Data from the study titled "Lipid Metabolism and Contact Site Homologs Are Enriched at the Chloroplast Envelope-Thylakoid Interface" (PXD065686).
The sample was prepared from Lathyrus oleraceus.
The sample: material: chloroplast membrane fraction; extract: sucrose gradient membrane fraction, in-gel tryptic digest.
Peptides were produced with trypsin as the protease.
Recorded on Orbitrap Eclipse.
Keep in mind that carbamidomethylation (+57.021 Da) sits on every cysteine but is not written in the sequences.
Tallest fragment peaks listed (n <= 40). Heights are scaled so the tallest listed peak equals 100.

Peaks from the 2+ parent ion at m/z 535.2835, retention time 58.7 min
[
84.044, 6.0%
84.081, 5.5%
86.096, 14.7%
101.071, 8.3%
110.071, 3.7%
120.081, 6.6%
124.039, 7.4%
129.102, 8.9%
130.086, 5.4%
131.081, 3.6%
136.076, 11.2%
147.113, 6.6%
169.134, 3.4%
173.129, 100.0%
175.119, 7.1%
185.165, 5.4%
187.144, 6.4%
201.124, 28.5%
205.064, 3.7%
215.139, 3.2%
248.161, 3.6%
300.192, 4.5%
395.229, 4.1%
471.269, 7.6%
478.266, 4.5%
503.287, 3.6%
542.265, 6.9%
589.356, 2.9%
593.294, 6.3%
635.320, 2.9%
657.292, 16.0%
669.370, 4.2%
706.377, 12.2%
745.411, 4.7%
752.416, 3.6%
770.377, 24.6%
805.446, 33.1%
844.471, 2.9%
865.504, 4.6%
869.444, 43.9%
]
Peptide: TVVLDM[Oxidation]FTK (high, 99%)
Mods: oxidation on M6
Calculated monoisotopic mass: 1068.5525 Da
Precursor error: -0.1 ppm
Bond coverage: 7 of 8
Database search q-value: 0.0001
Order taken from the database: T1-V2
Fragment annotation:
mz,ion
147.11,y1 +K
248.16,y2 +T
395.23,y3 +F
542.27,y4 +M[Oxidation]
657.29,y5 +D
770.38,y6 +L
869.44,y7 +V
201.12,b2 +TV
300.19,b3 +V
129.10,y1-18
130.09,y1-17
478.27,y4-64
593.29,y5-64
706.38,y6-64
805.45,y7-64
173.13,a2
503.29,precursor-64^2+
84.08,imm(K-17)
86.10,imm(L/I)
120.08,imm(F)